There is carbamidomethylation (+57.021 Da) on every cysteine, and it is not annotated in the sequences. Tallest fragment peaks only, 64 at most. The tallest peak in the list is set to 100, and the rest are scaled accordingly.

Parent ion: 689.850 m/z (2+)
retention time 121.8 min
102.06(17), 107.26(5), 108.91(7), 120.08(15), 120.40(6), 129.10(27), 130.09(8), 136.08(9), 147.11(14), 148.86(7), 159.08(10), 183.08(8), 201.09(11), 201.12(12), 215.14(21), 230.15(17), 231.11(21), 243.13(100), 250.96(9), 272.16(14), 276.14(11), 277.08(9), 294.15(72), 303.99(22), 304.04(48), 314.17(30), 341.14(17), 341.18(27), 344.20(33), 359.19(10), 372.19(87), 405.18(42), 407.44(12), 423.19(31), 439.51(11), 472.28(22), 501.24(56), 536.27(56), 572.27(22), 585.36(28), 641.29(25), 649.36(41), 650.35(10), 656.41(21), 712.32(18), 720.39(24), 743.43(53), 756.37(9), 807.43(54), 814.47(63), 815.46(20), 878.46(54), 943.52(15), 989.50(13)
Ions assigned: y1 147.11 | y2 294.15 | y3 423.19 | y4 536.27 | y5 649.36 | y6 720.39 | y7 807.43 | y8 878.46 | b3 372.19 | b4 501.24 | b5 572.27 | y1-18 129.10 | y1-17 130.09 | y2-64 230.15 | y2-18 276.14 | y3-64 359.19 | y3-18 405.18 | y4-64 472.28 | y5-64 585.36 | y7-64 743.43 | y8-64 814.47 | y9-64 943.52 | y9-18 989.50 | b6-18 641.29 | b7-18 712.32 | a2 231.11 | a3 344.20 | int. AS 159.08 | int. EA-18 183.08 | int. EA 201.09 | int. LE-28 215.14 | int. LE 243.13 | int. SAL 272.16 | int. EM(ox) 277.08 | int. LEA 314.17 | E immonium 102.06 | F immonium 120.08
Likeliest peptide: (pyro)-QFLEASALLEM(ox)K - 99%
Theoretical neutral mass: 1377.6850 Da
Matched intensity: 82%
Backbone bonds with an ion: 9 of 11
Organism: Helicobacter cinaedi
Measured neutral mass: 1377.685 Da

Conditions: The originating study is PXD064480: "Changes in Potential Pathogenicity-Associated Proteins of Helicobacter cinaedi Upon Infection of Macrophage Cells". The sample was prepared from Helicobacter cinaedi CCUG 18818 = ATCC BAA-847. Conditions of this sample: strain: ATCC BAA-847. The enzyme used for digestion was trypsin. Which instrument? Q Exactive HF.